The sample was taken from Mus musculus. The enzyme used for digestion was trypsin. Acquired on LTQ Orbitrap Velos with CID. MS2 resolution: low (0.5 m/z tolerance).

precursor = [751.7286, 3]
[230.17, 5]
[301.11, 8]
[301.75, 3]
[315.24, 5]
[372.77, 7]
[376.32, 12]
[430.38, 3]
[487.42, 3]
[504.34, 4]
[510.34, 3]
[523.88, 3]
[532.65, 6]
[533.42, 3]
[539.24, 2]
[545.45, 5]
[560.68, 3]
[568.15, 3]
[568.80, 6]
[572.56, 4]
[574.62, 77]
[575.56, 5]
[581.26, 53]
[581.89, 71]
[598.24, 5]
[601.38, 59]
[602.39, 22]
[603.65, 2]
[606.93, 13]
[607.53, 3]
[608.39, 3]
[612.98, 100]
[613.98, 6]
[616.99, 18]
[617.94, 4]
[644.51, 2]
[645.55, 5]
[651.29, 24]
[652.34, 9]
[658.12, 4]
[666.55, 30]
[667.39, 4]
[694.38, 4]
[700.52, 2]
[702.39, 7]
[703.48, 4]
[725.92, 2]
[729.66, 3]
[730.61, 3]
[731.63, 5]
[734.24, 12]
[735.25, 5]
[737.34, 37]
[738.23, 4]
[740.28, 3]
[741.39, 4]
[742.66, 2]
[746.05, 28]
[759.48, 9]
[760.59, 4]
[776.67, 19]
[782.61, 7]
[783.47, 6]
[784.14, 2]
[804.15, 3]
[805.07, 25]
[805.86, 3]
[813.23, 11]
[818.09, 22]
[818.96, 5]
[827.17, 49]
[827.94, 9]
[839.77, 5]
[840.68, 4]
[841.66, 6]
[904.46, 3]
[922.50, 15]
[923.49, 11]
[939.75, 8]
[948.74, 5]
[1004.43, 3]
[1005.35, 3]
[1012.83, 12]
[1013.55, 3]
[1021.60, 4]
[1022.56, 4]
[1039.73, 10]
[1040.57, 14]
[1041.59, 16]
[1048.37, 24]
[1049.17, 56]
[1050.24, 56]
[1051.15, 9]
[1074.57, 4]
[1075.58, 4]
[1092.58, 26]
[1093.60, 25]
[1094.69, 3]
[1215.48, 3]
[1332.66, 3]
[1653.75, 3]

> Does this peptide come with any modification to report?
Yes. Modification entry: acetylation on the N-terminus, a TMT 6/10/11-plex tag on K6 and a TMT 6/10/11-plex tag on K15.

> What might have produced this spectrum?
[Acetyl]-MEDDRK[TMT6plex]DAVYGTPQK[TMT6plex] (confidence 99%)

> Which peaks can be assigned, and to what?
y1 (376.32), y2 (504.34), y11³⁺ (574.62), b7²⁺ (581.26), y3 (601.38), y3 iso1 (602.39), y12-H2O³⁺ (606.93), y12³⁺ (612.98), b8²⁺ (616.99), y13³⁺ (651.29), b9²⁺ (666.55), y4 (702.39), y4 iso1 (703.48), y5-H2O (741.39), precursor-H2O³⁺ (746.05), y5 (759.48), y5 iso1 (760.59), b11²⁺ (776.67), b12-H2O²⁺ (818.09), b12²⁺ (827.17), y6-H2O (904.46), y6 (922.50), y7 (1021.60), y14²⁺ (1040.57), y8 (1092.58)

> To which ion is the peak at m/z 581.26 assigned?
The ion b7²⁺ accounts for m/z 581.26: the first 7 residues (MEDDRKD), charge 2+.

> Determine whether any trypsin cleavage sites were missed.
n = 2; after R5 and K6.